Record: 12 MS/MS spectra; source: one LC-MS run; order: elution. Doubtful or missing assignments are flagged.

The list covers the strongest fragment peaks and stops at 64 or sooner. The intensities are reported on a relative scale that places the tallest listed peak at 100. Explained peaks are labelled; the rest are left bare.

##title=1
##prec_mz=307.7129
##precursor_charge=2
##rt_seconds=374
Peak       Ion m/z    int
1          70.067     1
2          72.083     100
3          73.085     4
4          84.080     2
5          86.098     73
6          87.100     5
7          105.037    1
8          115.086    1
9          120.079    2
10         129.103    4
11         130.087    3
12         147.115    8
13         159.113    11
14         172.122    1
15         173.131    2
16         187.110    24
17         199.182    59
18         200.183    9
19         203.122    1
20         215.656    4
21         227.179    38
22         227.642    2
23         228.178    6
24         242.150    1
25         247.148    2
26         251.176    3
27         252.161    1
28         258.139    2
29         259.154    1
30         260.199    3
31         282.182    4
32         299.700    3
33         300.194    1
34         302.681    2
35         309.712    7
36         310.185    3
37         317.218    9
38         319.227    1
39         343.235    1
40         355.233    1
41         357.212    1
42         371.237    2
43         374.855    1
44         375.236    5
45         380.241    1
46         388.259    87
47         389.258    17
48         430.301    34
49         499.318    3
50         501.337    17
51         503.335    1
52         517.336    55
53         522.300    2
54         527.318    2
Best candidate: no reliable match
Neutral mass: 613.411 Da

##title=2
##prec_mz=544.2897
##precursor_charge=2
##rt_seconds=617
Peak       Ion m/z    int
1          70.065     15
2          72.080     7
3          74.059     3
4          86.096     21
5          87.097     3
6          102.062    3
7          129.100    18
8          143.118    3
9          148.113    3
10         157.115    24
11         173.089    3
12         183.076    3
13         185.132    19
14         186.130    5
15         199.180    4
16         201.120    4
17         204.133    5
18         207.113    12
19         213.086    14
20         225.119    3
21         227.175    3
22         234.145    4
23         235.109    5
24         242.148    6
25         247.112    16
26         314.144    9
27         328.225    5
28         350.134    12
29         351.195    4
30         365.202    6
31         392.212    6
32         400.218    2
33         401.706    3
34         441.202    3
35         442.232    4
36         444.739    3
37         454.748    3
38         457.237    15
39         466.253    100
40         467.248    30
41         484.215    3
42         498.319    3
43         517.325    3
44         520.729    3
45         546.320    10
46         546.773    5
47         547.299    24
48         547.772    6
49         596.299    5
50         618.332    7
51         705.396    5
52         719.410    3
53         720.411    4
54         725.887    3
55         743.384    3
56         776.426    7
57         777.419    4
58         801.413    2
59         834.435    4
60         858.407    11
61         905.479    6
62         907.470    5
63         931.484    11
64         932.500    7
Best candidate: not identified
Neutral mass: 1086.565 Da

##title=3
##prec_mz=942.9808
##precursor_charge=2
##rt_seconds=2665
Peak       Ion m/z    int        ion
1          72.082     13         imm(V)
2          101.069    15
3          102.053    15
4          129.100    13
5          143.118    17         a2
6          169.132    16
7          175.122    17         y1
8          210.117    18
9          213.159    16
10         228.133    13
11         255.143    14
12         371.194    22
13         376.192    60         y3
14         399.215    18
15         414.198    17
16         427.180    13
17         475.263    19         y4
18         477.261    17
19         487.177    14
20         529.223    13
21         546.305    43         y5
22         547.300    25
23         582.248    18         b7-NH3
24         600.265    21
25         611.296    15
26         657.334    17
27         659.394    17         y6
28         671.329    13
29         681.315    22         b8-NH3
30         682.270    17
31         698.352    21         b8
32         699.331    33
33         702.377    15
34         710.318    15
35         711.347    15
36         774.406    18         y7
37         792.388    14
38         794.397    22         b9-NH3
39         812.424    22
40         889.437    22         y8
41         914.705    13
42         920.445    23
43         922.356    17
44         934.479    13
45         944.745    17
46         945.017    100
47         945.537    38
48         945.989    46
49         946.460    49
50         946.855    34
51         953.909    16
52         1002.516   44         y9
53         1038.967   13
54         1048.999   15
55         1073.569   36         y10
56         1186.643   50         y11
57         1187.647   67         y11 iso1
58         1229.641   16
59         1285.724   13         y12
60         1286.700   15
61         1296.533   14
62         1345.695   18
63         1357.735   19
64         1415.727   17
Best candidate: GLNGADAVLALDDIAVSNR as its M+1 isotope
Conf.: 0.90
Chemical formula: C79H134N24O29; Calculated monoisotopic mass: 1882.9749 Da; Cleavages seen: 11 of 18; Neutral mass: 1883.947 Da (M+1 peak)

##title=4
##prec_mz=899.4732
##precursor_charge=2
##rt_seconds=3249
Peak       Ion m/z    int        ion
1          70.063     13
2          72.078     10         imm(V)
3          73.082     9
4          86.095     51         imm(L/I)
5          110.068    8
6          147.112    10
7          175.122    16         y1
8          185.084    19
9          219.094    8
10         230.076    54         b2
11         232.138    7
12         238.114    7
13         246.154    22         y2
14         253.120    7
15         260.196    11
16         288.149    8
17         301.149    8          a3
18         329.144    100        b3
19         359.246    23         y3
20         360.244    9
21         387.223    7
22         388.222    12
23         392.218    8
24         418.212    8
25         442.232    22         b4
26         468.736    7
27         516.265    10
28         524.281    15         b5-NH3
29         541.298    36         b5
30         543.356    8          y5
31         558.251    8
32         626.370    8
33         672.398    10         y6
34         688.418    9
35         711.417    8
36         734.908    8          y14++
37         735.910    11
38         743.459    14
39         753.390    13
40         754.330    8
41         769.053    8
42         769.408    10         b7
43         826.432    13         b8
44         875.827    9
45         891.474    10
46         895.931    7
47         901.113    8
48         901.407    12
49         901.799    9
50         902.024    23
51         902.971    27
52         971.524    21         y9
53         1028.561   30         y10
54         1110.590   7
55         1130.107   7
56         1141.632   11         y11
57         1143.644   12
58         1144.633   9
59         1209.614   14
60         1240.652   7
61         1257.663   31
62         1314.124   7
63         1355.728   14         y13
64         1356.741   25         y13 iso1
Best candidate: DNVIVDLGNNAEALLAR as its M+1 isotope
Conf.: 0.90
Chemical formula: C76H129N23O27; Calculated monoisotopic mass: 1795.9428 Da; Cleavages seen: 12 of 16; Neutral mass: 1796.932 Da (M+1 peak)

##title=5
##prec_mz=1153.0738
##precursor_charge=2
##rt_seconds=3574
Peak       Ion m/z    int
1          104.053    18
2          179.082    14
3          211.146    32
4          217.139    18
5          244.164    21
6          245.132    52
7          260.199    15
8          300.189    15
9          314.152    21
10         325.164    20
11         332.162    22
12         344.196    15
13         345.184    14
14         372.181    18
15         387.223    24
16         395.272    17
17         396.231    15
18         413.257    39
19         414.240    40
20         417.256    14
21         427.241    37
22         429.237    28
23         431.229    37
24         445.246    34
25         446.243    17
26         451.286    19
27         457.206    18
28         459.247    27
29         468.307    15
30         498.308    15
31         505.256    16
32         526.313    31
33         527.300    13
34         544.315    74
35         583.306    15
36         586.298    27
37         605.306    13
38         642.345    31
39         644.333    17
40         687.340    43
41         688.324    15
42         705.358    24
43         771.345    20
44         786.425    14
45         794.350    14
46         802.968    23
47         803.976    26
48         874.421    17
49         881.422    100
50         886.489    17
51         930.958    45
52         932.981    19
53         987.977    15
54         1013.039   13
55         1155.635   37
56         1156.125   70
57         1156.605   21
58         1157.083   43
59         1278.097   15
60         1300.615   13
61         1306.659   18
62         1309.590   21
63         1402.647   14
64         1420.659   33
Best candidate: not identified
Neutral mass: 2304.133 Da

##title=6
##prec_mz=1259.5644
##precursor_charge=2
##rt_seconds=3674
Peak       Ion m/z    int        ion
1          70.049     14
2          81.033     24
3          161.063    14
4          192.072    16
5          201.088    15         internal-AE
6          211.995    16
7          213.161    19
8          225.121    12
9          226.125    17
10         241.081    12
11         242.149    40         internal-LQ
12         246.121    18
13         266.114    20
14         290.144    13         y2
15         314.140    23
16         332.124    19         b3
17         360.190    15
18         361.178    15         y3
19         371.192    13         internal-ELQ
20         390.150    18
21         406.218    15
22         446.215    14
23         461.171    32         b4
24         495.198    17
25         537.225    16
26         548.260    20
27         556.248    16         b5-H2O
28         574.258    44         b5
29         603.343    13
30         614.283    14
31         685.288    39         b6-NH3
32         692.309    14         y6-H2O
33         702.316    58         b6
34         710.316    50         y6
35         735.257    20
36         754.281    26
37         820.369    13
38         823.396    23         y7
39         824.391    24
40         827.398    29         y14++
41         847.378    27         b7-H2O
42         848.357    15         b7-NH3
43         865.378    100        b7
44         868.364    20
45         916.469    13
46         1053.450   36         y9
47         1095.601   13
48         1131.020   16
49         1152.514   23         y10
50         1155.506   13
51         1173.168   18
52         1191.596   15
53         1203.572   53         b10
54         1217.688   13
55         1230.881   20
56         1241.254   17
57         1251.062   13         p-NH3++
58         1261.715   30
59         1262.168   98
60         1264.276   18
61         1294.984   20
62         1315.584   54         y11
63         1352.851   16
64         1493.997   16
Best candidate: EMAELQYPQIYVDDLFSDADR
Conf.: 0.99
Chemical formula: C111H164N26O39S; Calculated monoisotopic mass: 2517.1370 Da; Cleavages seen: 12 of 20; Neutral mass: 2517.114 Da

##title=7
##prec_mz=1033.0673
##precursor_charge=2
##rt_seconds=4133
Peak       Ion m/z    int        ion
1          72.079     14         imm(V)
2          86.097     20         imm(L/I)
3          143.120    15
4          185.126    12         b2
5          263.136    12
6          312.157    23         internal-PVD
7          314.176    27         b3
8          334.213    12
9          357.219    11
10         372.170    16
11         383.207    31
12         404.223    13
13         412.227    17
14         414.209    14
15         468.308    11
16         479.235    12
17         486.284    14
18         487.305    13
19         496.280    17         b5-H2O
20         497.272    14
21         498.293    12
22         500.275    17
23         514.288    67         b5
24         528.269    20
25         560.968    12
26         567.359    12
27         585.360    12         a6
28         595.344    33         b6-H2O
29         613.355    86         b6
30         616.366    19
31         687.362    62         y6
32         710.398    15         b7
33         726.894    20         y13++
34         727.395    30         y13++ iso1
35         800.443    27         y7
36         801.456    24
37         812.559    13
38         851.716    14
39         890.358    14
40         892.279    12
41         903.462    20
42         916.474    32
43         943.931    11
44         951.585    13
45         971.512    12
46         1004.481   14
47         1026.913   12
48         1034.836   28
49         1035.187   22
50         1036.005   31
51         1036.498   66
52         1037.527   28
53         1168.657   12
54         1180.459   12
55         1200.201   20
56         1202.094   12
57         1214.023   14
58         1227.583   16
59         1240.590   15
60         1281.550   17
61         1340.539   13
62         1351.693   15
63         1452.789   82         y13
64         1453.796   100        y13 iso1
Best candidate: ALESLVPVDIIDLPVGMQR
Conf.: 0.90
Chemical formula: C92H157N23O28S; Calculated monoisotopic mass: 2064.1289 Da; Cleavages seen: 7 of 18; Neutral mass: 2064.120 Da

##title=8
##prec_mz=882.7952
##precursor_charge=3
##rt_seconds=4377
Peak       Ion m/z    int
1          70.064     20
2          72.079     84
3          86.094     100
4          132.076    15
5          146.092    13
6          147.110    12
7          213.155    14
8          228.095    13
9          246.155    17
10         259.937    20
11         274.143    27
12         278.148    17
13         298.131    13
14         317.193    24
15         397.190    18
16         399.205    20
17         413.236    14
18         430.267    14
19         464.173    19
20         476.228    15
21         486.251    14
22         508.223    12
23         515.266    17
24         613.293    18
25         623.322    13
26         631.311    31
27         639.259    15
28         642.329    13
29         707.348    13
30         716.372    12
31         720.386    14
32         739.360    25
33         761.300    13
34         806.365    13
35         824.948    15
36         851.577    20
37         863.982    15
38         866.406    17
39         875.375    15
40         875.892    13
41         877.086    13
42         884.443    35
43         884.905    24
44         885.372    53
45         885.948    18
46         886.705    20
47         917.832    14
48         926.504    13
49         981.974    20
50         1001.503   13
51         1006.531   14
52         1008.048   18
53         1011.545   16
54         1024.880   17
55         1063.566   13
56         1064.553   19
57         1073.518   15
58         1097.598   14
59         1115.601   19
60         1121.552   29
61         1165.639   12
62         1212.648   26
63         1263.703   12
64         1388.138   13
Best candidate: none found
Neutral mass: 2645.364 Da

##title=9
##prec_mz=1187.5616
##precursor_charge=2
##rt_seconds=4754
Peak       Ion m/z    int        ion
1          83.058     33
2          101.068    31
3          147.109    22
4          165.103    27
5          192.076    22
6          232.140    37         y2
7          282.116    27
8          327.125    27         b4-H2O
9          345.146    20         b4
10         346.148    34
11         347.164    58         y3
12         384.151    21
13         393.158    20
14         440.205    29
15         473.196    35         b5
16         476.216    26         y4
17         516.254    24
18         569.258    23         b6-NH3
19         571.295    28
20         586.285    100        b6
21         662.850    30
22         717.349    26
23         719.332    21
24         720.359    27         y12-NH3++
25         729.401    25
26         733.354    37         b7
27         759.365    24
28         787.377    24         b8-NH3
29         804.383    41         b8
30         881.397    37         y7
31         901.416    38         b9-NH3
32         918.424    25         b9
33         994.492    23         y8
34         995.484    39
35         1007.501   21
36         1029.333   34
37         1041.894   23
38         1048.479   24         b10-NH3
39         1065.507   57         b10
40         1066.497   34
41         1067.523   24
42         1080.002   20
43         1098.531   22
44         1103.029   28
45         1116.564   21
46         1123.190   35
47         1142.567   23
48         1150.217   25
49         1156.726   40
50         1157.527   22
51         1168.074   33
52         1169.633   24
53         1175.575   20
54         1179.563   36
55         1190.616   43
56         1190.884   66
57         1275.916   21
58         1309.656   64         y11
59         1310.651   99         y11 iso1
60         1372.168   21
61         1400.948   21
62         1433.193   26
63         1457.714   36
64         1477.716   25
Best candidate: SGAEQLFANFPAFLYELEDGR
Conf.: 0.99
Chemical formula: C109H156N26O34; Calculated monoisotopic mass: 2373.1277 Da; Cleavages seen: 12 of 20; Neutral mass: 2373.109 Da

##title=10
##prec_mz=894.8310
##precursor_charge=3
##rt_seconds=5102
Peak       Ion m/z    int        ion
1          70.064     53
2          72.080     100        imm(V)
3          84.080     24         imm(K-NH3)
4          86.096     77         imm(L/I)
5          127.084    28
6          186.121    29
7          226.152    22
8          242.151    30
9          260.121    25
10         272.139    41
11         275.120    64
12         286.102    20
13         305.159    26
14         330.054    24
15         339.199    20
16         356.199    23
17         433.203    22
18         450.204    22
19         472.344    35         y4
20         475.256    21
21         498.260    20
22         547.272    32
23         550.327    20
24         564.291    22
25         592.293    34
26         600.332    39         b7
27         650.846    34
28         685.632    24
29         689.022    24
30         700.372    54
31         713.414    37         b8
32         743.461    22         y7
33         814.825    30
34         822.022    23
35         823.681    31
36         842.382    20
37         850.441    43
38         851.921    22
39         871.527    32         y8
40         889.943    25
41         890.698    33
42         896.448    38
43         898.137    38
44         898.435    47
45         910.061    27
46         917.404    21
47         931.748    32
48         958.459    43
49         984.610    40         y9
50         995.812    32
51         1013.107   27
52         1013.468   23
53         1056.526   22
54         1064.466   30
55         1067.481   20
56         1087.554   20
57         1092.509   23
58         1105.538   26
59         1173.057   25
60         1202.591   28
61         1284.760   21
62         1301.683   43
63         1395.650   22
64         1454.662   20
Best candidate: TGISGALIGNTSEVVLDALQGDVLVLK
Conf.: 0.60
Neutral mass: 2681.471 Da

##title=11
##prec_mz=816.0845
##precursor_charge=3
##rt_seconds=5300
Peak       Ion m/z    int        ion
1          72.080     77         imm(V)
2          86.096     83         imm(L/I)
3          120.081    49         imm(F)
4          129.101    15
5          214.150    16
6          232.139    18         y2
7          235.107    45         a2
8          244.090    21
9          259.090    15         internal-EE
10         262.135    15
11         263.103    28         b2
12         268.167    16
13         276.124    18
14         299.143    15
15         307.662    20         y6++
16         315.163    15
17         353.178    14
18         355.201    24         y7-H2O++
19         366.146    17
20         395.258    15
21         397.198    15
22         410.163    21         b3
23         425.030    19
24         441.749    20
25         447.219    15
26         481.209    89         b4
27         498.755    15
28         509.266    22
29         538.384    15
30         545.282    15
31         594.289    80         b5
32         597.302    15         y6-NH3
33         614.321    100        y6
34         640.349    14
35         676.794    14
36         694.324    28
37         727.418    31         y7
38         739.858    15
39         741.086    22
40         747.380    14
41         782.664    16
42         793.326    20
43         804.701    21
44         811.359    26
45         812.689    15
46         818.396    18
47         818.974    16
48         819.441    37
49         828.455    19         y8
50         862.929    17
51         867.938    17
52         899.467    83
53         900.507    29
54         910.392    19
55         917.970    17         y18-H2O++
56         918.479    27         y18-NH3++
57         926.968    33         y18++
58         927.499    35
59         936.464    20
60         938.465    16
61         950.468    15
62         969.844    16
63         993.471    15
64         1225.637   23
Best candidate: DFFALPEAVIEESVATLPGLDGR
Conf.: 0.90
Chemical formula: C111H172N26O36; Calculated monoisotopic mass: 2445.2428 Da; Cleavages seen: 8 of 22; Neutral mass: 2445.232 Da

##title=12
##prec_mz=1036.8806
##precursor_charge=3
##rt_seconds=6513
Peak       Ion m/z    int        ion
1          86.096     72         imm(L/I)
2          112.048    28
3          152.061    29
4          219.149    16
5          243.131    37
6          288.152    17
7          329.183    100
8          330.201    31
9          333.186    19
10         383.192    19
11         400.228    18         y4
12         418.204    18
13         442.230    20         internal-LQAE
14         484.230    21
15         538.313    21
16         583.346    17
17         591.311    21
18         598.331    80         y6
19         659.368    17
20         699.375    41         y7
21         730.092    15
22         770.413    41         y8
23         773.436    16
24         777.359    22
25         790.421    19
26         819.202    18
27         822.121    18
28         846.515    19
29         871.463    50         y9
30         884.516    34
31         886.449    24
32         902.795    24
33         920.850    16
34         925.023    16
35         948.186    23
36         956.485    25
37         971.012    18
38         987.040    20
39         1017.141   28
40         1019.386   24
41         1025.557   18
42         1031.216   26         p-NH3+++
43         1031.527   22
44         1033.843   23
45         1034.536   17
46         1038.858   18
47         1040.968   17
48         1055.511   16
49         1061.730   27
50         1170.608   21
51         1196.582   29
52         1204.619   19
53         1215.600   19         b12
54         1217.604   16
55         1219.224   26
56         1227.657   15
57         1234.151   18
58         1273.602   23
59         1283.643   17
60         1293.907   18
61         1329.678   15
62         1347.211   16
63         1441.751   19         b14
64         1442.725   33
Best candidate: MGTGVDELLEAVLLQAEILELTATPTAPGR
Conf.: 0.60
Neutral mass: 3107.620 Da

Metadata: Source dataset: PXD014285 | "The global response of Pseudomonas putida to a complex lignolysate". Taxonomy: Pseudomonas putida KT2440. Pseudomonas putida KT2440 was grown on a lignin-derived liquor from sorghum biomass (BCD liquor) and on a model aromatic compound to compare global protein responses. Proteomics of cell pellets was compared across culture conditions and growth times. Cell pellet proteins extracted, quantified by BioRad DC assay, reduced, alkylated, trypsin digested; 20 ug peptides analysed on Agilent 1290 UHPLC coupled to 6550 iFunnel Q-TOF. Sample conditions: strain: KT2440; material: cell pellet; time: 10 hours. Proteolysis: trypsin. Which instrument? 6550 iFunnel Q-TOF LC/MS.